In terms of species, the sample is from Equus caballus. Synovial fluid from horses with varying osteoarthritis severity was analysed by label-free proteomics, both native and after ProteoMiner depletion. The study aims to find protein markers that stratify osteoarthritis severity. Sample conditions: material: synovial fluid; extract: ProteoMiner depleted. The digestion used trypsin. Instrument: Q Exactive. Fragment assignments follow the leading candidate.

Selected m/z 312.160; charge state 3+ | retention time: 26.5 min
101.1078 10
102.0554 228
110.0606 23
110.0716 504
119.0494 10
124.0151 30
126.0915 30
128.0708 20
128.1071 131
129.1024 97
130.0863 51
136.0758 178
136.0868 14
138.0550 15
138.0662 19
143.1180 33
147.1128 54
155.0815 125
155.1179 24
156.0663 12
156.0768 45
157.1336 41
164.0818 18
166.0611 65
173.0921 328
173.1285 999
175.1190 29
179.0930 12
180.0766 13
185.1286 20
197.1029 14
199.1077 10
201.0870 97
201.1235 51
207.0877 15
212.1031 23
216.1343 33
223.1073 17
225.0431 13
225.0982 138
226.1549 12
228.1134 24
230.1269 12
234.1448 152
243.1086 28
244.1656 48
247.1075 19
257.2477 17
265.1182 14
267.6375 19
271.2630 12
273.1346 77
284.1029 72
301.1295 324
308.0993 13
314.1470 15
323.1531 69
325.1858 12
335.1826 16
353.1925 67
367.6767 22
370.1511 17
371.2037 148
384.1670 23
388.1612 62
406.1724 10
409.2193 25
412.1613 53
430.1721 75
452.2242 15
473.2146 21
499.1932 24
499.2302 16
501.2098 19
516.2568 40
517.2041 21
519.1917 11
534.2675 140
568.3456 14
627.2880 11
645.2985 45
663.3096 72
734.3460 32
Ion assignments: no ion series assigned
Hits: not identified
Neutral mass: 933.458 Da